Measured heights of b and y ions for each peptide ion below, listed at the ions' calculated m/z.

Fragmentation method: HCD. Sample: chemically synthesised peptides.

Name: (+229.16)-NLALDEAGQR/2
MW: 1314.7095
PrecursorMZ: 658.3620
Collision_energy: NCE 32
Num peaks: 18
175.119 38 y1
303.178 3 y2
344.213 44 b1
360.199 5 y3
431.236 56 y4
457.297 32 b2
528.334 38 b3
560.279 100 y5
641.418 23 b4
675.306 13 y6
756.445 89 b5
788.390 15 y7
859.427 29 y8
885.488 40 b6
956.525 19 b7
972.511 20 y9
1013.547 12 b8
1141.605 11 b9

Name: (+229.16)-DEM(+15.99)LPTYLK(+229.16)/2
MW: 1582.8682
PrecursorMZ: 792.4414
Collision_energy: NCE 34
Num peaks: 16
345.197 56 b1
376.276 77 y1
425.765 3 y5++
474.240 49 b2
489.360 31 y2
621.275 26 b3
652.423 25 y3
734.359 24 b4
753.471 10 y4
850.524 100 y5
932.460 3 b6
963.608 13 y6
1095.523 4 b7
1110.643 2 y7
1208.607 3 b8
1239.686 2 y8

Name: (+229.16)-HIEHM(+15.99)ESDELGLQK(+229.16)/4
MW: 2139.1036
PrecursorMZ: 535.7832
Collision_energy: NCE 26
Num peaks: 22
252.671 12 y2++
309.213 7 y3++
337.724 2 y4++
376.276 38 y1
408.855 1 b8+++
447.229 1 b5++
451.870 5 b9+++
480.313 1 b2
504.334 62 y2
508.571 3 b11+++
511.750 3 b6++
546.266 1 b12+++
555.266 2 b7++
609.356 2 b3
612.779 17 b8++
617.418 4 y3
674.440 7 y4
677.301 64 b9++
733.843 18 b10++
746.415 2 b4
762.354 100 b11++
818.896 5 b12++

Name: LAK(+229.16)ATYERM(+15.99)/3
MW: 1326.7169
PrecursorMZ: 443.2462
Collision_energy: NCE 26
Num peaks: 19
166.053 2 y1
185.128 37 b2
271.697 72 b3++
307.215 6 b4++
307.634 6 y4++
322.154 5 y2
357.739 7 b5++
358.158 4 y5++
393.676 1 y6++
451.197 18 y3
542.386 30 b3
572.305 100 y7++
581.843 2 b8++
607.824 55 y8++
613.423 5 b4
614.260 68 y4
714.471 1 b5
715.308 36 y5
786.345 19 y6

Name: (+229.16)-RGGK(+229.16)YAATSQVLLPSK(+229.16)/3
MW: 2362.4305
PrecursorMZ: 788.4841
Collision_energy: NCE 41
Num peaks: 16
280.684 6 y3++
376.276 40 y1
386.271 4 b1
463.308 21 y2
510.821 2 b5++
546.340 6 b6++
560.361 100 y3
581.858 7 b7++
632.382 8 b8++
673.445 24 y4
675.898 19 b9++
739.928 77 b10++
786.529 8 y5
789.462 25 b11++
846.004 14 b12++
885.597 3 y6

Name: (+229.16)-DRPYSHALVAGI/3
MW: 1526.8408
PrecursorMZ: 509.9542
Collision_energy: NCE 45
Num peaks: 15
132.102 17 y1
189.123 16 y2
251.153 1 b2++
260.160 1 y3
345.197 4 b1
381.211 2 b4++
424.727 10 b5++
493.256 100 b6++
501.298 2 b2
514.282 3 y10++
528.775 64 b7++
585.317 13 b8++
634.851 1 b9++
848.446 2 b5
985.505 1 b6

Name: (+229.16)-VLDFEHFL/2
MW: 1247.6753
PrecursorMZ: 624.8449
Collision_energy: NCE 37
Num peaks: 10
279.170 5 y2
329.239 8 b1
416.229 4 y3
442.323 5 b2
485.763 23 b6++
557.350 42 b3
559.298 1 b7++
704.418 26 b4
833.461 100 b5
970.520 5 b6

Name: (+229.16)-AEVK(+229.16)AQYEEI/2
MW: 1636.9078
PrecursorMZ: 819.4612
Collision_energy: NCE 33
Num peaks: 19
132.102 2 y1
261.145 2 y2
301.207 13 b1
430.250 21 b2
479.310 15 b5++
543.340 60 b6++
553.250 1 y4
624.871 43 b7++
689.393 92 b8++
752.346 1 y6
753.914 100 b9++
886.576 4 b4
957.613 4 b5
1085.672 5 b6
1109.604 6 y7
1208.672 5 y8
1248.735 2 b7
1337.715 5 y9
1377.778 1 b8

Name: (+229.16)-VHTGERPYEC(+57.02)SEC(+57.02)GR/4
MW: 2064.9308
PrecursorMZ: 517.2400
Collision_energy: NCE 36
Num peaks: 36
175.119 25 y1
196.589 4 y3++
232.140 30 y2
233.652 53 b2++
284.176 17 b3++
303.842 4 b6+++
304.626 2 y5++
312.687 4 b4++
329.239 100 b1
336.193 3 b7+++
377.208 4 b5++
384.642 5 y6++
390.547 3 b8+++
392.171 97 y3
433.561 16 b9+++
455.259 9 b6++
466.298 61 b2
486.905 4 b10+++
503.785 3 b7++
521.214 60 y4
579.221 4 y9++
585.317 18 b8++
608.246 88 y5
649.838 62 b9++
657.272 6 y10++
721.793 7 y11++
729.854 12 b10++
750.304 58 y12++
753.409 3 b5
768.276 42 y6
773.370 9 b11++
800.828 36 y13++
837.891 5 b12++
897.319 7 y7
1060.382 3 y8
1157.435 18 y9

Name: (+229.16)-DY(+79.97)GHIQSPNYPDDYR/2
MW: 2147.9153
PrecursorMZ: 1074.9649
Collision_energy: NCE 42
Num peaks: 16
175.119 26 y1
338.182 100 y2
345.197 24 b1
453.209 16 y3
568.236 1 y4
588.227 9 b2
645.248 11 b3
665.289 8 y5
782.307 22 b4
828.352 3 y6
895.391 4 b5
1023.450 4 b6
1039.448 6 y8
1110.482 1 b7
1126.480 4 y9
1367.623 2 y11